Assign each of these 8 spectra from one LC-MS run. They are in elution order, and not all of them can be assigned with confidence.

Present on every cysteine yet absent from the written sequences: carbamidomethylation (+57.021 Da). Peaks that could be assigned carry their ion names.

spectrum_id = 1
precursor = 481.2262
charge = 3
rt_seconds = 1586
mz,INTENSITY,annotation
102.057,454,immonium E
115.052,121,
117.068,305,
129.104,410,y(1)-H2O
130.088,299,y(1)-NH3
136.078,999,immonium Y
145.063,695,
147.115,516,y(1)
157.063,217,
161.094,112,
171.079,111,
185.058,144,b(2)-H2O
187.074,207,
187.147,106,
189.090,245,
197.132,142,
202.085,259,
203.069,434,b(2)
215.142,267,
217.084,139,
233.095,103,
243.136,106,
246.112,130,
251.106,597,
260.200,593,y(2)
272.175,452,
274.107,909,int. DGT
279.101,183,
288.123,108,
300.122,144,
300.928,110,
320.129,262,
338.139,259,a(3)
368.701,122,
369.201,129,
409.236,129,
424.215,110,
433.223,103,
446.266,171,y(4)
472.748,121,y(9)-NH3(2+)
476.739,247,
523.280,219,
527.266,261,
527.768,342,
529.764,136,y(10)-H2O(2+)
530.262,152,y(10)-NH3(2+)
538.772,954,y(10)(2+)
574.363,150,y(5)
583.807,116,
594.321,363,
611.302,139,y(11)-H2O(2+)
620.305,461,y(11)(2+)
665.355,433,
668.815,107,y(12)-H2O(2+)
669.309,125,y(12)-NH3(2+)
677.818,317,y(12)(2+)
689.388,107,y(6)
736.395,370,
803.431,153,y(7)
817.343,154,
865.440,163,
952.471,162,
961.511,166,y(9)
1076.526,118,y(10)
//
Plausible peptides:
1. SN(deam)YDGTNDKGEIK | 98%
Mass error: +13.8 ppm
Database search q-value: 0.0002
Source protein: Extracellular electron transfer flavoprotein PplA (pplA, A0AAW9K6Z1)
Protein positions: 219-231
Order not shown by the fragments: G5-T6, G10-E11

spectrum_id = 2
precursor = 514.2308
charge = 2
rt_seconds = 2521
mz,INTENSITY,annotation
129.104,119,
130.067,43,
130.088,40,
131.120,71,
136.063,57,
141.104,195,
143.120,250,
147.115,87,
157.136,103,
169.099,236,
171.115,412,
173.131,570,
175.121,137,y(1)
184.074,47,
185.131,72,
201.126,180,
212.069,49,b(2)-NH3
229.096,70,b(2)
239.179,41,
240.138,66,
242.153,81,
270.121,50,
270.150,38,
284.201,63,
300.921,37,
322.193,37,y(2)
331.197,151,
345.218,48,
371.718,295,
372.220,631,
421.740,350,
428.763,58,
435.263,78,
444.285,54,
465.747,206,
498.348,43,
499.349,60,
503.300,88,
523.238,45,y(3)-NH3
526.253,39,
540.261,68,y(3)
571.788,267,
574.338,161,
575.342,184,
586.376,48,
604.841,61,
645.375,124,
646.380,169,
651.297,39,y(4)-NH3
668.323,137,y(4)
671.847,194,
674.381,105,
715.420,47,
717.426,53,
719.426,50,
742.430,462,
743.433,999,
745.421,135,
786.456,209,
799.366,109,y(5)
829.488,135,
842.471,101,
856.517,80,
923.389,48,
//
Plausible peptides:
1. NNMQW(diox)FR | 40%

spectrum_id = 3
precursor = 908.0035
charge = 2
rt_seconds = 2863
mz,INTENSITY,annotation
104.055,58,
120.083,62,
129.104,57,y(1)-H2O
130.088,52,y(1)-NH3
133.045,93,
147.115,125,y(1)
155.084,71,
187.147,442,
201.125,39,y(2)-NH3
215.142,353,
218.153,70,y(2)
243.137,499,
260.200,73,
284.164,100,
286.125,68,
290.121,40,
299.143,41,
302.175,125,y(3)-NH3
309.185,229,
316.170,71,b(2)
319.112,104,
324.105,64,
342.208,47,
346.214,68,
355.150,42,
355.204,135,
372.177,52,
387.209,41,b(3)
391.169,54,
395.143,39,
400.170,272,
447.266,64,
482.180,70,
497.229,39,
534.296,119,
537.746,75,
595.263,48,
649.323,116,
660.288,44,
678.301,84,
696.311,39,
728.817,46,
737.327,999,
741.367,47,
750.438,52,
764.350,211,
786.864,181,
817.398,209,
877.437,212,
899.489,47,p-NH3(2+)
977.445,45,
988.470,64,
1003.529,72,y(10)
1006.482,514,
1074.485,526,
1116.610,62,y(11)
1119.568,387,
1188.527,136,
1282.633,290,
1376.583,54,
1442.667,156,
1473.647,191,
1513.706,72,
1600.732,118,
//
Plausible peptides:
1. LW(ox)AAQLINAAQKGDTAK | 35%

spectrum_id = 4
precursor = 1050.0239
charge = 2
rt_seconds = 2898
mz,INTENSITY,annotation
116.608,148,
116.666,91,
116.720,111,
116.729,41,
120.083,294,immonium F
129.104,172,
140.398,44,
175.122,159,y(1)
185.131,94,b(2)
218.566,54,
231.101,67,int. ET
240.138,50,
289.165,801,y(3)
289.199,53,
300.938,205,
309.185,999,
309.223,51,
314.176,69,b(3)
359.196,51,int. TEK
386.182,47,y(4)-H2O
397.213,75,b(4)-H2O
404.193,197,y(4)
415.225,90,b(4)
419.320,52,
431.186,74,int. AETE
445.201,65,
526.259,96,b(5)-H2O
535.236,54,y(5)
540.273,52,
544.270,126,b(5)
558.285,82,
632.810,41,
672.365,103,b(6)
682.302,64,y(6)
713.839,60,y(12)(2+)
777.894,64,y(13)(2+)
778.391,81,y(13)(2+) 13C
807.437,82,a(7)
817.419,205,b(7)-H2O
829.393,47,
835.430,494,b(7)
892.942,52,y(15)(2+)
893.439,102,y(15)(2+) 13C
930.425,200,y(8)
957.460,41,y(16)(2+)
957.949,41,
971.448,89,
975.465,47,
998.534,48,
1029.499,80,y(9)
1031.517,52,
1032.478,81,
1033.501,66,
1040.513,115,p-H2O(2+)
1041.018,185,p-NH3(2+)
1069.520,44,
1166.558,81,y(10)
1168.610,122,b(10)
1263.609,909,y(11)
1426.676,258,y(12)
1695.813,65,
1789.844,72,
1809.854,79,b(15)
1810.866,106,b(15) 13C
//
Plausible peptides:
1. IAETEKYPHVTFFMN(deam)GGR selected as M+1 | 90%
Order not shown by the fragments: I1-A2, T11-F12

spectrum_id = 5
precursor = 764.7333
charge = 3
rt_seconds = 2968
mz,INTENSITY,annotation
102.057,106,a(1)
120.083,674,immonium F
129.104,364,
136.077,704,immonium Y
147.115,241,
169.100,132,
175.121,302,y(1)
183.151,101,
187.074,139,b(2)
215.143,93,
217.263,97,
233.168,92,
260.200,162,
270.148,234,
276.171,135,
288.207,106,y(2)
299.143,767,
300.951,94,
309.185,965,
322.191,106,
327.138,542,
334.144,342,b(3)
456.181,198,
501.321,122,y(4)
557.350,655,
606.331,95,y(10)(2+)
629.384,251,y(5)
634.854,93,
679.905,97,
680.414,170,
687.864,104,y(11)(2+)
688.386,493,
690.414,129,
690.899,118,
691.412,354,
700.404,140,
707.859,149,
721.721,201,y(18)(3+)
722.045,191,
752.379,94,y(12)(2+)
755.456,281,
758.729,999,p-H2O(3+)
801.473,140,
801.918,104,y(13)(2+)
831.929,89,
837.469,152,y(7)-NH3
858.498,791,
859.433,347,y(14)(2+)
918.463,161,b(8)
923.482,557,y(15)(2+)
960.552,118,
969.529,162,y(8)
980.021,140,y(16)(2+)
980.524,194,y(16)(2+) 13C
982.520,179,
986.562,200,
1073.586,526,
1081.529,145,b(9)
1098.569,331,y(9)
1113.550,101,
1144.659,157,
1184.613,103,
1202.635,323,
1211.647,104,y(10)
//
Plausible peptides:
1. EGFIKDVEYIEDD(-h2o)KQNVIR | 65%
2. EGFIKDVEYIED(-h2o)DKQNVIR | 25%
Source protein: Small ribosomal subunit protein uS8 (rpsH, A0AAW9K143)
Protein positions: 43-61

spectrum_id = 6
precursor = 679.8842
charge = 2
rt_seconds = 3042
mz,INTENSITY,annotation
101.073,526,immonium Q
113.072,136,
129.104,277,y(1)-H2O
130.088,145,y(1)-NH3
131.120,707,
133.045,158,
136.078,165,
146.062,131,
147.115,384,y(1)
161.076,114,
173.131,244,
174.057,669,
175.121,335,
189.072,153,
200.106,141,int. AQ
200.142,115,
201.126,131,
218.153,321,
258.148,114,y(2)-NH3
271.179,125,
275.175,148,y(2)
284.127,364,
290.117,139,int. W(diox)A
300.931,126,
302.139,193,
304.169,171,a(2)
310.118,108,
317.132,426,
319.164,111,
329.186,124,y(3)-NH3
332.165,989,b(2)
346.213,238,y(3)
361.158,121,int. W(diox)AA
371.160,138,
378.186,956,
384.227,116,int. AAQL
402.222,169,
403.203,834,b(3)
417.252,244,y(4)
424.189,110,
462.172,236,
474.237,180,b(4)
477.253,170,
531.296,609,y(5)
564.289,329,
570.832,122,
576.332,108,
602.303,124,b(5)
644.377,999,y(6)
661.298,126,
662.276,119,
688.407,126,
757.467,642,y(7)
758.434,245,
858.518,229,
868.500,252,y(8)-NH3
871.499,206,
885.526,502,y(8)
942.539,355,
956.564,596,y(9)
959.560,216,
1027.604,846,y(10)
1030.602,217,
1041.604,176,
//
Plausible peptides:
1. LW(diox)AAQLINAAQK | 90%
Mass error: +13.6 ppm
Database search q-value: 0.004
Source protein: Extracellular electron transfer flavoprotein PplA (pplA, A0AAW9K6Z1)
Protein positions: 284-295
Order not shown by the fragments: L1-W2

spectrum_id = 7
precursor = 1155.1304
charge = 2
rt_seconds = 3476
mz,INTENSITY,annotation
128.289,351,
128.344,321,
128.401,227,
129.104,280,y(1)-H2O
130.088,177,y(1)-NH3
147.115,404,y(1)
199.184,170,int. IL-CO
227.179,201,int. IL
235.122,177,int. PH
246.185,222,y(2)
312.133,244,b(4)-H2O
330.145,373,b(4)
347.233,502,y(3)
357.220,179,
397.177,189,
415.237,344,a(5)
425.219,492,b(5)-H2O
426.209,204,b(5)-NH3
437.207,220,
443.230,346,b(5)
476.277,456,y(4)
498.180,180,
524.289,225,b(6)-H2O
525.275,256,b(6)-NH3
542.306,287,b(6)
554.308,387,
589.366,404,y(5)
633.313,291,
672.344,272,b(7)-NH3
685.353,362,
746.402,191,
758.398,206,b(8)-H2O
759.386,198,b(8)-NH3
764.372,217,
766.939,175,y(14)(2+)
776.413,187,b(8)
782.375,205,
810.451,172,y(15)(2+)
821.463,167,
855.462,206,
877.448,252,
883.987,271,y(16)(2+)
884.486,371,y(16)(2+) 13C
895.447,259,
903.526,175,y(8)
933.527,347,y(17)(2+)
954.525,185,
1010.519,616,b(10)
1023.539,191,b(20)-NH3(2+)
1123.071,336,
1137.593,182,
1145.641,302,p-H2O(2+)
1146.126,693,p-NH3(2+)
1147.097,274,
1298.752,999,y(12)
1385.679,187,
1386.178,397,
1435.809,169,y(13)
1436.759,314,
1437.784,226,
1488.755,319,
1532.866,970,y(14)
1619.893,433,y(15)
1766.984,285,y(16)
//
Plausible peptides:
1. AGNSIVFSPHPNALNSILETVK selected as M+1 | 99%
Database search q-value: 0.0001
Source protein: Acetaldehyde dehydrogenase (Acetylating) (RAK27_04075, A0AAW9K6A1)
Protein positions: 135-156
Order not shown by the fragments: A1-S4, P11-L14, N15-I17

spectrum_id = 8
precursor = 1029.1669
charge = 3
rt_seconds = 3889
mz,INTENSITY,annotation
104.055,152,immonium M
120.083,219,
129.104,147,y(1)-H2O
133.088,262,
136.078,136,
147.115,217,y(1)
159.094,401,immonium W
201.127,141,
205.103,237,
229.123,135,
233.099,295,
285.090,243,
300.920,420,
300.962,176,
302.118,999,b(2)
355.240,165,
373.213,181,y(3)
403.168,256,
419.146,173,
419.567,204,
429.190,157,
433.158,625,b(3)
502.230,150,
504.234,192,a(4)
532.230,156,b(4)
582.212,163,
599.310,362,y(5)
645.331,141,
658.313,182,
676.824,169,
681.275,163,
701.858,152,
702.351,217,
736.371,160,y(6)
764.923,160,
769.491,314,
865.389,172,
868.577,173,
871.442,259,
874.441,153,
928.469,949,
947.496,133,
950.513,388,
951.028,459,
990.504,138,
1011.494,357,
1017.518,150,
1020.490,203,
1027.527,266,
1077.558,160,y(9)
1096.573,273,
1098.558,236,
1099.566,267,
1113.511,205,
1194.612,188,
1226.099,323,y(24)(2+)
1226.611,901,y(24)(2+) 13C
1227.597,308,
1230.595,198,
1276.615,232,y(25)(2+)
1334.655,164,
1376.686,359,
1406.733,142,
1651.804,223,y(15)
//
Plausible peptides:
1. WDMVTPMAMAGVAAGADALM(ox)VEIHPEPEK selected as M+2 | 80%
2. WDMVTPMAM(ox)AGVAAGADALMVEIHPEPEK selected as M+2 | 5%
Source protein: 3-deoxy-7-phosphoheptulonate synthase (aroF, A0AAW9JVY2)
Protein positions: 277-305

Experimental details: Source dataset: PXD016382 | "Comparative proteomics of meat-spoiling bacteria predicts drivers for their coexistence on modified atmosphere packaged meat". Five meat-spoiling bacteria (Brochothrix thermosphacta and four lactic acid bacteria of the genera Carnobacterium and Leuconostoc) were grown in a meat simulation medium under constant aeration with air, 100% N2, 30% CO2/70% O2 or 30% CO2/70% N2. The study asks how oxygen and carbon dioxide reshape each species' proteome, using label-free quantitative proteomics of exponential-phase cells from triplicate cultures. Experimental condition: material: bacterial cells; medium: meat simulation medium; time: exponential growth phase. The protease used was trypsin. Acquired on Q Exactive HF-X with HCD.